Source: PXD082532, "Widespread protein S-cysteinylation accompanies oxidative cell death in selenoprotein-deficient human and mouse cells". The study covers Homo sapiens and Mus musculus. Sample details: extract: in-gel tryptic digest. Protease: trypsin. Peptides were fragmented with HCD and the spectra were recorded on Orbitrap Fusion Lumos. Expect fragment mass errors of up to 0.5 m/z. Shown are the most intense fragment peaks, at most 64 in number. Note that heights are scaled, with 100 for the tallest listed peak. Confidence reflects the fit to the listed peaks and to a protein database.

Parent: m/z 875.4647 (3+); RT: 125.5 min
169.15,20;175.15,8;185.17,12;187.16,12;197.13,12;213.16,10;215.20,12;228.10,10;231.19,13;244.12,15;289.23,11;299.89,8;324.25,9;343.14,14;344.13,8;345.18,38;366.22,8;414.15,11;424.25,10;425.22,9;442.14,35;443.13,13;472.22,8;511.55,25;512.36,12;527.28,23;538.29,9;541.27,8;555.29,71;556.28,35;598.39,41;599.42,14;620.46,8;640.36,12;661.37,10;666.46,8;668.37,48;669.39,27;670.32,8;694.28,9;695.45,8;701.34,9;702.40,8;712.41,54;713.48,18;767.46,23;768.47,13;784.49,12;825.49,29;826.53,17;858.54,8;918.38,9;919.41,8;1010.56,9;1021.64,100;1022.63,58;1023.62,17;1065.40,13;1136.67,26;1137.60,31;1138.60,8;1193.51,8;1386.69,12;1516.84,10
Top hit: [Delta:H(2)C(2)]-FGNPLLVQDVESYDPVLNPVLNR
Est. probability: 90%
Modified residues: an acetaldehyde adduct on the N-terminus
Calculated mass: 2623.3646 Da
Mass error: +2.9 ppm
Share of listed intensity explained: 69%
Bonds covered: 15 of 22
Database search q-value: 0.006
Measured neutral mass: 2623.372 Da
Stretches of unproven order: F1-G2, Q8-D9, V10-E11, S12-Y13, P15-V16, P19-L21
Identified fragments:
169.15,20 (?);175.15,8 (y1);185.17,12 (?);187.16,12 (?);197.13,12 (?);213.16,10 (b2-H2O);215.20,12 (?);228.10,10 (?);231.19,13 (b2);244.12,15 (?);289.23,11 (y2);299.89,8 (y5^2);324.25,9 (?);343.14,14 (?);344.13,8 (?);345.18,38 (b3);366.22,8 (?);414.15,11 (?);424.25,10 (b4-H2O);425.22,9 (?);442.14,35 (b4);443.13,13 (b4 13C);472.22,8 (?);511.55,25 (y9^2);512.36,12 (?);527.28,23 (a5);538.29,9 (b5-NH3);541.27,8 (?);555.29,71 (b5);556.28,35 (b5 13C);598.39,41 (y5);599.42,14 (y5 13C);620.46,8 (?);640.36,12 (a6);661.37,10 (?);666.46,8 (?);668.37,48 (b6);669.39,27 (b6 13C);670.32,8 (?);694.28,9 (y12^2 or y6-H2O);695.45,8 (?);701.34,9 (?);702.40,8 (?);712.41,54 (y6);713.48,18 (y6 13C);767.46,23 (b7);768.47,13 (b7 13C);784.49,12 (?);825.49,29 (y7);826.53,17 (y7 13C);858.54,8 (?);918.38,9 (?);919.41,8 (?);1010.56,9 (b9);1021.64,100 (y9);1022.63,58 (y9 13C);1023.62,17 (?);1065.40,13 (?);1136.67,26 (y10);1137.60,31 (?);1138.60,8 (?);1193.51,8 (?);1386.69,12 (y12);1516.84,10 (?)